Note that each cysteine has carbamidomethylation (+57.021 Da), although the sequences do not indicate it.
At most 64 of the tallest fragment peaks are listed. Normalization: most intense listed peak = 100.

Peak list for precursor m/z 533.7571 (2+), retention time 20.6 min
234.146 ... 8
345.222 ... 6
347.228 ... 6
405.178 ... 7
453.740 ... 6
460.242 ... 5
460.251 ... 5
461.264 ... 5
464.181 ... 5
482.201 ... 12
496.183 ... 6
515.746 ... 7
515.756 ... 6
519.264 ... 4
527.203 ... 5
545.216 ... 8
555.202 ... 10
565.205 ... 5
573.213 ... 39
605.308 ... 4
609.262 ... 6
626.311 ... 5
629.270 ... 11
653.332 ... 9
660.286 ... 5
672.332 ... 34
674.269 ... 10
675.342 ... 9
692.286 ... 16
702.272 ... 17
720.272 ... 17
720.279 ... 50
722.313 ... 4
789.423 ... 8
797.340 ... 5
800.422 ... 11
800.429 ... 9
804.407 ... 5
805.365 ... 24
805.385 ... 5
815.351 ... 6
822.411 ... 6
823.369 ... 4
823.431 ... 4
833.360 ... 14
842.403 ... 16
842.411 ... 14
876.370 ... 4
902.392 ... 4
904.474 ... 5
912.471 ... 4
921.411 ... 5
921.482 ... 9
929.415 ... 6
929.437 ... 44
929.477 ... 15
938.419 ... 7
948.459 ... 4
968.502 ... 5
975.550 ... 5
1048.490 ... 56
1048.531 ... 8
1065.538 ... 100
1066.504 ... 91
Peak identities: [(234.146, "y2"), (347.228, "y3"), (545.216, "a5"), (555.202, "b5-18"), (573.213, "b5"), (692.286, "a6"), (702.272, "b6-18"), (720.279, "b6"), (805.365, "a7"), (815.351, "b7-18"), (833.360, "b7"), (842.411, "y7"), (902.392, "b8-18"), (929.437, "y8"), (1066.504, "prec")]
Potential peptides:
1) HSTSCFISK (confidence 0.99)
Modified residues: only the fixed ones
Formula: C45H71N13O15S
Calculated mass: 1065.4913 Da
Explained intensity: 41%
Cleavages seen: 5 of 8
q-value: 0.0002
Organism: Chryseobacterium nematophagum
Precursor neutral mass: 1065.500 Da
Residues whose order the peaks leave open: T3-C5, S8-K9

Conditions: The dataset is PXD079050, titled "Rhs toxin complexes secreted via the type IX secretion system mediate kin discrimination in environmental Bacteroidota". Source species: Chryseobacterium nematophagum. The sample: material: culture supernatant (secreted proteins); time: overnight culture; extract: TCA precipitation. The proteins were cleaved with trypsin. The mass spectrometer used for acquisition was timsTOF HT.